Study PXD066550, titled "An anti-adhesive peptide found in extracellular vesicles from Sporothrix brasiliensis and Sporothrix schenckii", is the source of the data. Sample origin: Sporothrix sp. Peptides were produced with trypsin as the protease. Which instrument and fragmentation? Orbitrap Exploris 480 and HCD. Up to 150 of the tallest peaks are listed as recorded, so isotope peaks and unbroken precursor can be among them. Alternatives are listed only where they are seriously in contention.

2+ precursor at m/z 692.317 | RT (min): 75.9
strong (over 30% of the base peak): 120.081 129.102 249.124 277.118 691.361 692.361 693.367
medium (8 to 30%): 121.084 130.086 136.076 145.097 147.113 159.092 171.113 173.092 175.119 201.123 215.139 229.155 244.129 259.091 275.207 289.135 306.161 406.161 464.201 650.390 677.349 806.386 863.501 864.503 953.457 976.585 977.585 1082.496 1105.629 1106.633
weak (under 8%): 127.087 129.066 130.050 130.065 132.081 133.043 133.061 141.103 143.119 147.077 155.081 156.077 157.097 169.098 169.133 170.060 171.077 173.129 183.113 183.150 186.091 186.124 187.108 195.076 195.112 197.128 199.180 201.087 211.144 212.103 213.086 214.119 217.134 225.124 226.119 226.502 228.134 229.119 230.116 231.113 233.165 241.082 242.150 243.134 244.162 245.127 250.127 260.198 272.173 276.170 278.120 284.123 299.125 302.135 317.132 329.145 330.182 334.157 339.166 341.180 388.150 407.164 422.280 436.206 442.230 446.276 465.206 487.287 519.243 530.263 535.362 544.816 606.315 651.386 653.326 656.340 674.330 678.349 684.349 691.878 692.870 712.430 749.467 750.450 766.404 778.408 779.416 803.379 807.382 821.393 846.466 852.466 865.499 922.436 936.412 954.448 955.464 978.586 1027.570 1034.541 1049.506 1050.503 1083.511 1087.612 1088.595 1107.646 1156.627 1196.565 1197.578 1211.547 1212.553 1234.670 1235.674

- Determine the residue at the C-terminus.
  That is lysine (K).

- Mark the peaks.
  147.11: y1; 260.20: y2; 446.28: y3; 606.32: y4; 677.35: y5; 806.39: y6; 953.46: y7; 1082.50: y8; 1211.55: y9; 173.09: b2; 302.14: b3; 129.10: y1-H2O; 130.09: y1-NH3; 155.08: b2-H2O; 284.12: b3-H2O; 145.10: a2; 388.15: EEF-H2O internal; 406.16: EEF internal; 120.08: immonium F; 133.04: immonium C(cam); 159.09: immonium W; 121.08: immonium F isotope; 407.16: EEF internal isotope; 678.35: y5 isotope; 1212.55: y9 isotope

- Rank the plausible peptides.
  TAEEFEAC(+57.02)WLK - near certain, 99%

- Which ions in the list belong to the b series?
  b2 and b3.

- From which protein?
  ABC transporter domain-containing protein (SEPCBS57363_001220, A0ABP0D930, Sporothrix epigloea), residues 454 to 464; the same sequence is also encoded elsewhere (other genes: 1).